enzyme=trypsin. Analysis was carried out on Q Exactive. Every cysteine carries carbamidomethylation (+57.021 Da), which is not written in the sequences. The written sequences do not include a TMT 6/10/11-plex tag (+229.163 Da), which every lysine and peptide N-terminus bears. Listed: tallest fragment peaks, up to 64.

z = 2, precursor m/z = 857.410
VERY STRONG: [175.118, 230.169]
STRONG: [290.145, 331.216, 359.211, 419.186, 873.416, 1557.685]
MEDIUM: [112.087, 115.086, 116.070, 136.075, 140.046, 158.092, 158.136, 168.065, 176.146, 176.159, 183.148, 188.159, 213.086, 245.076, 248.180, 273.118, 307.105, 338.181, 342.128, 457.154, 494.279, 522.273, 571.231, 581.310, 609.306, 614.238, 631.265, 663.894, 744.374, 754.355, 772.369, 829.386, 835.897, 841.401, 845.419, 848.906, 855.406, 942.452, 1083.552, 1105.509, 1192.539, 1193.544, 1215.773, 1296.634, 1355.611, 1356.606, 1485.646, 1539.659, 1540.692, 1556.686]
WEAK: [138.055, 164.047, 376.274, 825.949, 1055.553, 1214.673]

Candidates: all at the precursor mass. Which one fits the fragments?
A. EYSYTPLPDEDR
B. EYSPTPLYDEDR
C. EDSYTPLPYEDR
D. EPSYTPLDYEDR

Option A: EYSYTPLPDEDR. For the b and y ions, the match counts are 15 for A, 9 for B, 5 for C and 5 for D.

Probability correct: 99%
Fragment annotation:
* 112.09 = imm. R-NH3
* 136.08 = imm. Y
* 158.09 = y1-NH3
* 175.12 = y1
* 213.09 = int(PD)
* 230.17 = intact tag
* 245.08 = int(DE)
* 273.12 = y2-NH3
* 290.15 = y2
* 331.22 = a1
* 342.13 = int(PDE)
* 359.21 = b1
* 419.19 = y3
* 457.15 = int(PDED)
* 494.28 = a2
* 522.27 = b2
* 581.31 = a3
* 609.31 = b3
* 614.24 = y5-NH3
* 631.27 = y5
* 744.37 = a4
* 754.36 = b4-H2O
* 772.37 = b4
* 841.40 = y7
* 845.42 = a5
* 855.41 = b5-H2O
* 873.42 = b5
* 942.45 = y8
* 1055.55 = a7
* 1083.55 = b7
* 1105.51 = y9
* 1192.54 = y10
* 1355.61 = y11